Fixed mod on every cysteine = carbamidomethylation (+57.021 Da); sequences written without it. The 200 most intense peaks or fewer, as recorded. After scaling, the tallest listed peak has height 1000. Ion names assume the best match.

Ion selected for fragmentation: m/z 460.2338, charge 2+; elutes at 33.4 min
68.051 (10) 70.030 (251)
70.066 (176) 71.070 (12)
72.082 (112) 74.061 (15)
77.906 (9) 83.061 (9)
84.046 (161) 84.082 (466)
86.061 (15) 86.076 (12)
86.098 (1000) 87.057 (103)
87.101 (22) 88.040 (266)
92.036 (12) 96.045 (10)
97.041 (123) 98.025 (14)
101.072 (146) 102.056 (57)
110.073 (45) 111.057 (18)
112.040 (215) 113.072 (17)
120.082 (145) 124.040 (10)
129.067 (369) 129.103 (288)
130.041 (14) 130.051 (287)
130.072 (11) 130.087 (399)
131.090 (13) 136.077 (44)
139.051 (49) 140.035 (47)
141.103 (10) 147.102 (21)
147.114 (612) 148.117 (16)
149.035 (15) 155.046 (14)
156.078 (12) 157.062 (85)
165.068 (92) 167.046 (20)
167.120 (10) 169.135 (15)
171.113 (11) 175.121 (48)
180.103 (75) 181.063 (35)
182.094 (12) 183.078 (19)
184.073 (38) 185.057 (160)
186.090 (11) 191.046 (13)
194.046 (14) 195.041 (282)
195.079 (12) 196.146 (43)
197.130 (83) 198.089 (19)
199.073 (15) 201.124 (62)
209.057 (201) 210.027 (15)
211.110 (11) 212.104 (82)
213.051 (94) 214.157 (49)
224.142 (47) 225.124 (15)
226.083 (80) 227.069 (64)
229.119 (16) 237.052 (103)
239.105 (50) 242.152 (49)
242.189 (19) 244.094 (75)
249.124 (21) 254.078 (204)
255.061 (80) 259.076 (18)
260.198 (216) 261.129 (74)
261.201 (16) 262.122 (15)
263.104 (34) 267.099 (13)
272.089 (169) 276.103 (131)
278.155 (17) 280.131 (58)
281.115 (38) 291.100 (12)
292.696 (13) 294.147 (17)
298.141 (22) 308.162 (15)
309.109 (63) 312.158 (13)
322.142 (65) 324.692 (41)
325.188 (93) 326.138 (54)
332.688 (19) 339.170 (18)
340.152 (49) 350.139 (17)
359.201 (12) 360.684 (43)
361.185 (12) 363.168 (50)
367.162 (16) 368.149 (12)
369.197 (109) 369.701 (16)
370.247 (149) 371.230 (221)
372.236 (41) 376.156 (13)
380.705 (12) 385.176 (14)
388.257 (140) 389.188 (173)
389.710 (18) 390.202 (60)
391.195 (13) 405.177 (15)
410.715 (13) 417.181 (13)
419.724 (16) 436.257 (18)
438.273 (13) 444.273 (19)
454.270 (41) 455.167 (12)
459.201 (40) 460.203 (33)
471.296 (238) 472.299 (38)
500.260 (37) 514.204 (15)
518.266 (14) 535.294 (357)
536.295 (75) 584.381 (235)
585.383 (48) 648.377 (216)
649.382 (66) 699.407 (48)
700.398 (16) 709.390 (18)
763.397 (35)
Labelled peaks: y1 at 147.11, y2 at 260.20, y3 at 388.26, y4 at 535.29, y5 at 648.38, y5^2 at 324.69, b1 at 157.06, b2 at 272.09, b3 at 385.18, y1-H2O at 129.10, y1-NH3 at 130.09, y2-H2O at 242.19, y3-H2O at 370.25, y3-NH3 at 371.23, y4-CH4SO at 471.30, y4-NH3 at 518.27, y5-CH4SO at 584.38, y5-CH4SO^2 at 292.70, y6-CH4SO at 699.41, b2-H2O at 254.08, b2-NH3 at 255.06, b3-H2O at 367.16, b3-NH3 at 368.15, b4-H2O at 514.20, a1 at 129.07, a2 at 244.09, internal-DLM[Oxidation] at 376.16, internal-LM[Oxidation]Q at 389.19, imm. Q-NH3 at 84.05, imm. K-NH3 at 84.08, imm. L/I at 86.10, imm. N at 87.06, imm. D at 88.04, imm. Q at 101.07, imm. L/I isotope at 87.10, y1-NH3 isotope at 131.09, y1 isotope at 148.12, y2 isotope at 261.20, y3-NH3 isotope at 372.24, y4-CH4SO isotope at 472.30, y4 isotope at 536.30, y5-CH4SO isotope at 585.38, y5 isotope at 649.38
Call: [Acetyl]-NDLM[Oxidation]QLK (80%) or none of these (20%)
Precursor neutral mass: 918.453 Da

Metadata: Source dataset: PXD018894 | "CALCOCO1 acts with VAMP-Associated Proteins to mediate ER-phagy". Taxonomy: Homo sapiens. Conditions of this sample: strain: Flp-In T-REx HEK293; material: cell lysate; genotype: stable expression of EGFP-CALCOCO1; treatment: bait: EGFP-CALCOCO1; extract: GFP immunoprecipitate. Protease used: trypsin. Spectra were acquired by HCD fragmentation; the instrument was Q Exactive.